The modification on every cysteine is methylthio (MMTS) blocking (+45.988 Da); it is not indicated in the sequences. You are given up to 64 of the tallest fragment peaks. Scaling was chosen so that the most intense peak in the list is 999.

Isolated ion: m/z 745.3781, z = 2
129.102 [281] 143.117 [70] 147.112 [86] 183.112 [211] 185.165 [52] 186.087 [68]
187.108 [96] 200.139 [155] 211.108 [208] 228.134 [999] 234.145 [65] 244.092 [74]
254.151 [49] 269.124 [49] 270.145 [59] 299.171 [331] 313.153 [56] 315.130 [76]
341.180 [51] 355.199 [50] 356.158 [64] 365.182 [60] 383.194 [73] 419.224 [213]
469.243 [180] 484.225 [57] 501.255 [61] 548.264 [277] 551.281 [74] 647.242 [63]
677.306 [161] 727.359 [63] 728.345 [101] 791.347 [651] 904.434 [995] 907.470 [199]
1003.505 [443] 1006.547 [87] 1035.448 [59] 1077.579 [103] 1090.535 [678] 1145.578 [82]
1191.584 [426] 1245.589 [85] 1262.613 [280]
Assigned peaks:
y1 +K: 147.11
y2 +S: 234.15
y4 +GQ: 419.22
y5 +E: 548.26
y6 +E: 677.31
y7 +N: 791.35
y8 +I: 904.43
y9 +V: 1003.51
y10 +S: 1090.54
y11 +T: 1191.58
y12 +A: 1262.61
b2 +LN: 228.13
b3 +A: 299.17
y1-H2O: 129.10
y12-NH3: 1245.59
b2-NH3: 211.11
b4-NH3: 383.19
b5-H2O: 469.24
a2: 200.14
internal-NA: 186.09
internal-SV: 187.11
internal-NE: 244.09
internal-EGQ: 315.13
Candidate: LNATSVINEEGQSK - 99%
Mods: none | Monoisotopic mass: 1488.7420 Da | Cleavages seen: 11 of 13 | Organism: Saccharomyces cerevisiae | Measured neutral mass: 1488.742 Da

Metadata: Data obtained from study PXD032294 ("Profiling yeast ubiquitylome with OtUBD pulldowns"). The origin of the sample is Saccharomyces cerevisiae. Experimental condition: material: whole cell lysate, affinity pulldown eluate; medium: YPD; time: mid-exponential phase. Protease for the digest: trypsin. Spectrometer: Q Exactive.